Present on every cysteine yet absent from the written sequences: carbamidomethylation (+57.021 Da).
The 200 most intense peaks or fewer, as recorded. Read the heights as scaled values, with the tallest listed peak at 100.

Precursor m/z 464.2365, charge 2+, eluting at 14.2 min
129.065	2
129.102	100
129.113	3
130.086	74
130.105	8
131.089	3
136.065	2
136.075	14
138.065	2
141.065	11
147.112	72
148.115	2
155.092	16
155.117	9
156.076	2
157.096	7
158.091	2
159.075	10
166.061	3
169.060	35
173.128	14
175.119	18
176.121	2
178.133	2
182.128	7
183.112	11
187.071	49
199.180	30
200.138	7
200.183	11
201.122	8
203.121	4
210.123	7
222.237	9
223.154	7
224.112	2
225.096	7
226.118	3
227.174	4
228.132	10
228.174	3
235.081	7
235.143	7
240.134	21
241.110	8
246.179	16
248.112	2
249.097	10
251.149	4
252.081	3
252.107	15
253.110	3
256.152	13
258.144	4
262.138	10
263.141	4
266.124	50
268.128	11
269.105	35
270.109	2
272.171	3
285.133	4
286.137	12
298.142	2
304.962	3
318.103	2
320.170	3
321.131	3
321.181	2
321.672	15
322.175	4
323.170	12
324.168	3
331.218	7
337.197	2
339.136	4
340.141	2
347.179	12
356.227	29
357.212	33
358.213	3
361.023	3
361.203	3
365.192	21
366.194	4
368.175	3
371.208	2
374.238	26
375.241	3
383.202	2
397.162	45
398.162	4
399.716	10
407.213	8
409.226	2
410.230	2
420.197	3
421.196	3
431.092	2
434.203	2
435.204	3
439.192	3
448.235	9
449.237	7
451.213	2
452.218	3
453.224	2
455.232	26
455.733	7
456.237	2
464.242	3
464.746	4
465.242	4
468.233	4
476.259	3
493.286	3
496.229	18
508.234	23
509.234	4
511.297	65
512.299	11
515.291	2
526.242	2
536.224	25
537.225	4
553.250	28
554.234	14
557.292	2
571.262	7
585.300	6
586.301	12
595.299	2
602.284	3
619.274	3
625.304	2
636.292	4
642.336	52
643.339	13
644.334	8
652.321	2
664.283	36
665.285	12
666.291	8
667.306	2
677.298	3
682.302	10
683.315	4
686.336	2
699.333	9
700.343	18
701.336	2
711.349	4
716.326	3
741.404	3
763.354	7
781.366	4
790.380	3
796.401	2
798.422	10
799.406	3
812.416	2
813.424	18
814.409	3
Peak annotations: 147.112 [y_1+ +K] | 246.179 [y_2+ +V] | 374.238 [y_3+ +Q] | 511.297 [y_4+ +H] | 256.152 [y_4++] | 642.336 [y_5+ +M] | 321.672 [y_5++] | 741.404 [y_6+ +V] | 371.208 [y_6++] | 798.422 [y_7+ +G] | 399.716 [y_7++] | 187.071 [b_2+ +EG] | 286.137 [b_3+ +V] | 554.234 [b_5+ +MH] | 682.302 [b_6+ +Q] | 781.366 [b_7+ +V] | 129.102 [y_1-H2O+] | 130.086 [y_1-NH3+] | 356.227 [y_3-H2O+] | 357.212 [y_3-NH3+] | 493.286 [y_4-H2O+] | 625.304 [y_5-NH3+] | 169.060 [b_2-H2O+] | 268.128 [b_3-H2O+] | 536.224 [b_5-H2O+] | 664.283 [b_6-H2O+] | 763.354 [b_7-H2O+] | 159.075 [a_2+] | 258.144 [a_3+] | 526.242 [a_5+] | 455.232 [p-H2O++] | 157.096 [internal GV] | 200.138 [internal QV-CO] | 228.132 [internal QV] | 241.110 [internal MH-CO] | 266.124 [internal HQ] | 269.105 [internal MH] | 365.192 [internal HQV] | 368.175 [internal VMH] | 397.162 [internal MHQ] | 496.229 [internal VMHQ] | 130.105 [y_1-H2O+ M+1] | 131.089 [y_1-NH3+ M+1] | 148.115 [y_1+ M+1] | 270.109 [internal MH M+1] | 322.175 [y_5++ M+1] | 358.213 [y_3-NH3+ M+1] | 366.194 [internal HQV M+1] | 375.241 [y_3+ M+1] | 398.162 [internal MHQ M+1] | 455.733 [p-H2O++ M+1] | 456.237 [p-H2O++ M+2] | 512.299 [y_4+ M+1] | 537.225 [b_5-H2O+ M+1] | 643.339 [y_5+ M+1] | 665.285 [b_6-H2O+ M+1] | 666.291 [b_6-H2O+ M+2]
Peptide matches:
* EGVMHQVK - secure
Modified residues: none; Formula: C39H66N12O12S; Monoisotopic mass: 926.4644 Da; Precursor mass error: -6.4 ppm; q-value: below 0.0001; Taxon: Mus musculus; Residues whose order the peaks leave open: none

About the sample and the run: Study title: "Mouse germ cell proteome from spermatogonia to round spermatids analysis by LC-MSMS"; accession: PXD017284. Organism(s): Mus musculus. Sample conditions: material: male germ cells; fraction: fraction 1. The proteins were cleaved with trypsin. Spectra from Q Exactive HF, fragmentation method HCD.